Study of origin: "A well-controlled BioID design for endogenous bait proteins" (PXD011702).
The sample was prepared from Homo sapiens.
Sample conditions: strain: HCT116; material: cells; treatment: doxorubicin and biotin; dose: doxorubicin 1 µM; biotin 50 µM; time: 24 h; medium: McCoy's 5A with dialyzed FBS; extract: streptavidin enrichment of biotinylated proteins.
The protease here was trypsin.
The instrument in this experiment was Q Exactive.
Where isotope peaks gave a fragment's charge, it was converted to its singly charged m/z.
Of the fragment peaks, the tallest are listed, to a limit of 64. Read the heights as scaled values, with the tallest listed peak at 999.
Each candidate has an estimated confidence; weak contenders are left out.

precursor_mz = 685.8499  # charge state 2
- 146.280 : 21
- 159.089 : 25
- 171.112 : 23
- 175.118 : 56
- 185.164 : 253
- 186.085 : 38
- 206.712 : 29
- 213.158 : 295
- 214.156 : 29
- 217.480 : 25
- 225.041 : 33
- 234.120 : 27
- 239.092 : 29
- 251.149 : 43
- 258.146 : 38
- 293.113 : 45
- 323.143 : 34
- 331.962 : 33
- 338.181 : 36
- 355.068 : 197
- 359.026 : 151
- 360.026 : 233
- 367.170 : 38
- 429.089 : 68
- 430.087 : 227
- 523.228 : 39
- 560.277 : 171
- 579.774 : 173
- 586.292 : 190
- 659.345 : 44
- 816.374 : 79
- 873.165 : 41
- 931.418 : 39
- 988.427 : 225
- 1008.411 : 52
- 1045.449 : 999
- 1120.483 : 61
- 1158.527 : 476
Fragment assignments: [(1045.45, "y10"), (1158.53, "y11"), (213.16, "b2"), (185.16, "a2"), (988.43, "y9"), (586.29, "y5"), (579.77, "y11(2+)"), (816.37, "y7"), (175.12, "y1"), (523.23, "y10(2+)"), (186.09, "internal GQ"), (171.11, "internal IG")]
Shortlist: {"VLIGGDETPEGQR": 0.99}
Mods: none
Molecular formula: C57H95N17O22
Precursor mass error: +1.1 ppm
Explained intensity: 62%
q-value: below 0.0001
From protein: UDP-glucose 6-dehydrogenase (UGDH, O60701)
Residues: 178-190
Taxon: Homo sapiens
Measured neutral mass: 1369.685 Da